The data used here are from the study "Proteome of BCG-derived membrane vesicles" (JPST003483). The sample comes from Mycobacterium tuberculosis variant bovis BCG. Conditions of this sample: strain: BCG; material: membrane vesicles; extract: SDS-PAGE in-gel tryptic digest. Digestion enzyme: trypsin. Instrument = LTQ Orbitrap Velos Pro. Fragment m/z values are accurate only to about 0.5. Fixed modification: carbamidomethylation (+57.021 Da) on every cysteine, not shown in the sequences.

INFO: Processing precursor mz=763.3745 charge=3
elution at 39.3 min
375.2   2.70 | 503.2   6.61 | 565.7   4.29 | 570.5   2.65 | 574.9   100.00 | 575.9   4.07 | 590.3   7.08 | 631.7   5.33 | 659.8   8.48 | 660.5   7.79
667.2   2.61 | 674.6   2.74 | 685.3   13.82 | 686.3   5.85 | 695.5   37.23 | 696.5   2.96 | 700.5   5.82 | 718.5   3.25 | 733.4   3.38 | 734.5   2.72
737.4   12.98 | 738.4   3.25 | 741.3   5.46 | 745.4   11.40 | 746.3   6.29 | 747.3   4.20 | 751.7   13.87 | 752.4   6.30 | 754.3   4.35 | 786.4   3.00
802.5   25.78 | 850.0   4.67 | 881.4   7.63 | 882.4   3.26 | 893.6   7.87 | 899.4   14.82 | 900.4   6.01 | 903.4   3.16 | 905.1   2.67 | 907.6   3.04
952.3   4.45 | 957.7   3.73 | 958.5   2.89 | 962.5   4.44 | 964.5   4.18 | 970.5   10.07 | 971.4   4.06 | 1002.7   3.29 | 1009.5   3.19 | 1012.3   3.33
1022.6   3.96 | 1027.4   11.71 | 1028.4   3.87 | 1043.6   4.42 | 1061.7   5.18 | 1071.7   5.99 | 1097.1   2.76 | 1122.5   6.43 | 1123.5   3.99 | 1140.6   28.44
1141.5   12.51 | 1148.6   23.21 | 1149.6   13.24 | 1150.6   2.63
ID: SDYDGFTLAGIPSGGLFSGAEVK
Chance of being right: 99%
Monoisotopic mass: 2287.1008 Da | Precursor mass error: +0.4 ppm | Matched intensity: 73% | Bonds covered: 13 of 22 | Protein: Probable lipoprotein aminopeptidase LpqL (lpqL, P96264) | Residues: 404-426 | Residues whose order the peaks leave open: S1-D2, Y3-F6, P12-S13, G15-L16, G19-A20, E21-K23
Fragment assignments:
375.2   2.70 <y3+> | 503.2   6.61 <y5+> | 565.7   4.29 <unassigned> | 570.5   2.65 <unassigned> | 574.9   100.00 <y12++> | 575.9   4.07 <unassigned> | 590.3   7.08 <y6+> | 631.7   5.33 <unassigned> | 659.8   8.48 <y14++> | 660.5   7.79 <unassigned>
667.2   2.61 <unassigned> | 674.6   2.74 <unassigned> | 685.3   13.82 <b6+> | 686.3   5.85 <b6+ isotope> | 695.5   37.23 <y15++> | 696.5   2.96 <unassigned> | 700.5   5.82 <unassigned> | 718.5   3.25 <unassigned> | 733.4   3.38 <unassigned> | 734.5   2.72 <unassigned>
737.4   12.98 <y7+> | 738.4   3.25 <y7+ isotope> | 741.3   5.46 <unassigned> | 745.4   11.40 <unassigned> | 746.3   6.29 <unassigned> | 747.3   4.20 <unassigned> | 751.7   13.87 <y16++> | 752.4   6.30 <unassigned> | 754.3   4.35 <unassigned> | 786.4   3.00 <b7+>
802.5   25.78 <y17++> | 850.0   4.67 <unassigned> | 881.4   7.63 <b8-H2O+> | 882.4   3.26 <b8-H2O+ isotope> | 893.6   7.87 <unassigned> | 899.4   14.82 <b8+> | 900.4   6.01 <b8+ isotope> | 903.4   3.16 <unassigned> | 905.1   2.67 <unassigned> | 907.6   3.04 <y9+>
952.3   4.45 <unassigned> | 957.7   3.73 <unassigned> | 958.5   2.89 <unassigned> | 962.5   4.44 <unassigned> | 964.5   4.18 <y10+> | 970.5   10.07 <b9+> | 971.4   4.06 <b9+ isotope> | 1002.7   3.29 <unassigned> | 1009.5   3.19 <unassigned> | 1012.3   3.33 <unassigned>
1022.6   3.96 <unassigned> | 1027.4   11.71 <b10+> | 1028.4   3.87 <b10+ isotope> | 1043.6   4.42 <y21++> | 1061.7   5.18 <unassigned> | 1071.7   5.99 <unassigned> | 1097.1   2.76 <unassigned> | 1122.5   6.43 <b11-H2O+> | 1123.5   3.99 <b11-H2O+ isotope> | 1140.6   28.44 <b11+>
1141.5   12.51 <b11+ isotope> | 1148.6   23.21 <y12+> | 1149.6   13.24 <y12+ isotope> | 1150.6   2.63 <unassigned>